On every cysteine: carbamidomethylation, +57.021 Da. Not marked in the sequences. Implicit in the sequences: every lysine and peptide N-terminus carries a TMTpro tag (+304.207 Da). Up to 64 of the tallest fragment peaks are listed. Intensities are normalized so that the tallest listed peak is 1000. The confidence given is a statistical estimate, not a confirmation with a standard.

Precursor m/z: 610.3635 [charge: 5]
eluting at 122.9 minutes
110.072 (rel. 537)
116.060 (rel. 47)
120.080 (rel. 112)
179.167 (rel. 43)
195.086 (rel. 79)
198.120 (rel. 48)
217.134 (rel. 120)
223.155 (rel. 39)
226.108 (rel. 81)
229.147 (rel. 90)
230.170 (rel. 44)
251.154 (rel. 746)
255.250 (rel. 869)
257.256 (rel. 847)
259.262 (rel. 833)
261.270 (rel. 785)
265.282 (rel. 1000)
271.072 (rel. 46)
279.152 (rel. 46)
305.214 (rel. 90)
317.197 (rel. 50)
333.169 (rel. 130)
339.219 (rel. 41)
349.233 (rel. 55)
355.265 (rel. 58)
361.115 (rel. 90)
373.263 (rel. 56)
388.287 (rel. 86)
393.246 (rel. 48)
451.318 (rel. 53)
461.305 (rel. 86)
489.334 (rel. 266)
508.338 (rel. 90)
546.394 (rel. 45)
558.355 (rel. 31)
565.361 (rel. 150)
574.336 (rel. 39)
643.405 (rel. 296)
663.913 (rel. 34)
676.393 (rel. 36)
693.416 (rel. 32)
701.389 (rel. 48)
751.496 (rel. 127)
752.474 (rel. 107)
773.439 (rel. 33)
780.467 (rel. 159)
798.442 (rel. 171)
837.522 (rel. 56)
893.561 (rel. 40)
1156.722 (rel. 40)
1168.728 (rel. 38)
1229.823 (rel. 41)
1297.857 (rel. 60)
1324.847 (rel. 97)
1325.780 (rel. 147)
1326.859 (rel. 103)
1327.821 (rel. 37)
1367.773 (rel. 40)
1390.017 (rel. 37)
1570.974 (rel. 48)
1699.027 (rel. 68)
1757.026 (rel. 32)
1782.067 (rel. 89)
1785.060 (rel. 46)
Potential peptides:
1. ALPGHLKPFETLLSQNQGGK (fairly high)
Chemical formula: C120[13C]21H230N30[15N]6O37 | Share of listed intensity explained: 21% | Cleavages seen: 9 of 19 | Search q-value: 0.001 | Residues whose order the peaks leave open: A1-L2, P3-G4, K7-E10, T11-N16
Identified fragments: y1 = 451.318, y2 = 508.338, y3 = 565.361, y4 = 693.416, b2 = 489.334, b4 = 643.405, b5 = 780.467, b6 = 893.561, b10 = 1699.027, y4-NH3 = 676.393, b11-H2O = 1782.067, a5 = 752.474, imm H = 110.072, imm F = 120.080, intact tag = 305.214

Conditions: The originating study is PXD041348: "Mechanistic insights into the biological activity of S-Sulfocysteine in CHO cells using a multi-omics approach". The origin of the sample is Cricetulus griseus. The sample: run type: fraction series; strain: CHO-K1 GS; material: cells; extract: tryptic peptides, high pH reversed-phase fraction; fraction: fraction 4. Enzymatic digestion was performed using trypsin. For these measurements the instrument was timsTOF Pro.